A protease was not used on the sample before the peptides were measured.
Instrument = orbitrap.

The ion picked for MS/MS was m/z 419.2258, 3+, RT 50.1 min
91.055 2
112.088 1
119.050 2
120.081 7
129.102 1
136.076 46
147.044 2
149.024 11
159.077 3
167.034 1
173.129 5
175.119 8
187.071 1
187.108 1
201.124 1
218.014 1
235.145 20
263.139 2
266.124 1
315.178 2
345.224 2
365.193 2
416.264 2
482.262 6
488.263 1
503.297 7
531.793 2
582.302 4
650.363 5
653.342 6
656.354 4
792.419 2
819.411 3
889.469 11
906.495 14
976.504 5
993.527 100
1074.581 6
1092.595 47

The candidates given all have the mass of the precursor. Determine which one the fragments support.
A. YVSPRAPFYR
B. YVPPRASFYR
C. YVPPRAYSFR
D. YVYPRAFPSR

Answer: A, YVSPRAPFYR. Matching b and y ions: 7 for A, 4 for B, 4 for C and 4 for D.

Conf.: 0.99
Ions assigned: 175.119 is y1; 582.302 is y4; 653.342 is y5; 906.495 is y7; 993.527 is y8; 1092.595 is y9; 263.139 is b2; 792.419 is y6-NH3; 889.469 is y7-NH3; 976.504 is y8-NH3; 488.263 is y8-H2O^2+; 1074.581 is y9-H2O; 656.354 is b6-H2O; 235.145 is a2; 187.108 is int. VS; 112.088 is Imm-R-NH3; 120.081 is Imm-F; 136.076 is Imm-Y